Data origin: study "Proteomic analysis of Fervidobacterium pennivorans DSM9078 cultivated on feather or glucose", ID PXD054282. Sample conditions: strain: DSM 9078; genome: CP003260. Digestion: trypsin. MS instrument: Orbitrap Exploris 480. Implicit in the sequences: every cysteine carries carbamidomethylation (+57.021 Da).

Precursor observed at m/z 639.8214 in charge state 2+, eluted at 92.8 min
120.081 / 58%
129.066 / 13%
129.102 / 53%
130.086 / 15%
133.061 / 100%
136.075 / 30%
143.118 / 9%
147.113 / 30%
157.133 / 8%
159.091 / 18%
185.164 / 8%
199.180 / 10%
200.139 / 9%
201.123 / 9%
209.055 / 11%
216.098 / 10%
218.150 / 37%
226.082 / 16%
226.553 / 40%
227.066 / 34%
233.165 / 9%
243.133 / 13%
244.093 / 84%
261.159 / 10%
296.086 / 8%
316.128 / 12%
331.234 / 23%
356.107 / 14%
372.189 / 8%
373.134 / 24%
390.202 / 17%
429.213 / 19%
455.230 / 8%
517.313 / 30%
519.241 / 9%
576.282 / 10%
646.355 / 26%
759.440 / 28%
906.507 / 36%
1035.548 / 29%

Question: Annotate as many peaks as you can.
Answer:
147.11  y1 +K
218.15  y2 +A
331.23  y3 +I
517.31  y4 +W
646.36  y5 +E
759.44  y6 +L
906.51  y7 +F
1035.55  y8 +E
244.09  b2 +DQ
373.13  b3 +E
129.10  y1-H2O
130.09  y1-NH3
200.14  y2-H2O
201.12  y2-NH3
226.08  b2-H2O
227.07  b2-NH3
356.11  b3-NH3
216.10  a2
233.17  int FL-CO
243.13  int LE
261.16  int FL
316.13  int EW
372.19  int EFL-H2O
390.20  int EFL
429.21  int LEW
519.24  int EFLE
576.28  int FLEW
120.08  immonium F
159.09  immonium W

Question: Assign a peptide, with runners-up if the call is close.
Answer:
#1 DQEFLEWIAK | 99%